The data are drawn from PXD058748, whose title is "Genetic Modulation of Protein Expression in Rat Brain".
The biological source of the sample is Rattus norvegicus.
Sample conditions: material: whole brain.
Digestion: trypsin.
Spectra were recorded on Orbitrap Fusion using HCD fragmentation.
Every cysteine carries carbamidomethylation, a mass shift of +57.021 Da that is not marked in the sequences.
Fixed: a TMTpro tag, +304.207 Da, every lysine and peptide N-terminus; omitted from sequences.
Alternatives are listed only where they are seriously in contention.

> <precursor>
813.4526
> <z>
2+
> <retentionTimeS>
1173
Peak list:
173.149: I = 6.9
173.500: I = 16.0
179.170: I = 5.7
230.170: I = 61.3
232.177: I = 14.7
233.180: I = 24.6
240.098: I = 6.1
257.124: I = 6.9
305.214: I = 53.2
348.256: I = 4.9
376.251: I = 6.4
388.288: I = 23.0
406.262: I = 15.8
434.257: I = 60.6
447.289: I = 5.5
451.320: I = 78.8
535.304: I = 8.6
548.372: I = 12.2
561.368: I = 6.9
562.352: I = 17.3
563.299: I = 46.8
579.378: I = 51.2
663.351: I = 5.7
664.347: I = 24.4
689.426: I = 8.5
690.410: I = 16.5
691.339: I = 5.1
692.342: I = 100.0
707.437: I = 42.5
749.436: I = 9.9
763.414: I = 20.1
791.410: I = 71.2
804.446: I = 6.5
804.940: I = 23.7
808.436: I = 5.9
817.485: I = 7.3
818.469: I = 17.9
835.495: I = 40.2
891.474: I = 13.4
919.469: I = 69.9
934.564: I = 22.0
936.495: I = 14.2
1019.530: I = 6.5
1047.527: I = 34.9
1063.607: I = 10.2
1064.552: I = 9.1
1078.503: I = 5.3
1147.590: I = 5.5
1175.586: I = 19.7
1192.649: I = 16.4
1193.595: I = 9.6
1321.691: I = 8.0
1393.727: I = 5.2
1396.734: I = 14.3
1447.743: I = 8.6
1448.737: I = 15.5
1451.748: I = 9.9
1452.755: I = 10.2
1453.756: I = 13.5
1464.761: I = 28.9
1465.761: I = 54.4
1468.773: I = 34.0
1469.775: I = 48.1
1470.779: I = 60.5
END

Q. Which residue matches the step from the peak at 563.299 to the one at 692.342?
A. Peak-to-peak difference 129.043; matches glutamate (E), residue mass 129.043.

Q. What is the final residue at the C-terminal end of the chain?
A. Lysine (K)

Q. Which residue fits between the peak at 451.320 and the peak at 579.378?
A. That is a gap of 128.058, so it matches glutamine (Q) (residue mass 128.059).

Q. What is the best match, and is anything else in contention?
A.
1) EEEVQQQK | 99%

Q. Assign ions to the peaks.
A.
257.124: int. QQ
305.214: whole tag
406.262: a1
434.257: b1
451.320: y1
535.304: a2
561.368: y2-H2O
562.352: y2-NH3
563.299: b2
579.378: y2
664.347: a3
689.426: y3-H2O
690.410: y3-NH3
692.342: b3
707.437: y3
763.414: a4
791.410: b4
804.446: parent-H2O++
804.940: parent-NH3++
817.485: y4-H2O
818.469: y4-NH3
835.495: y4
891.474: a5
919.469: b5
934.564: y5
1019.530: a6
1047.527: b6
1063.607: y6
1147.590: a7
1175.586: b7
1192.649: y7

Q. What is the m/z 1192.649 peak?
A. At m/z 1192.649 the ion is y7, which denotes the last 7 residues (EEVQQQK), charge 1+.

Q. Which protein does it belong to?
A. FAS-associated factor 2 (Faf2, Q5BK32), residues 223 to 230 (other genes whose proteins hold it: 1).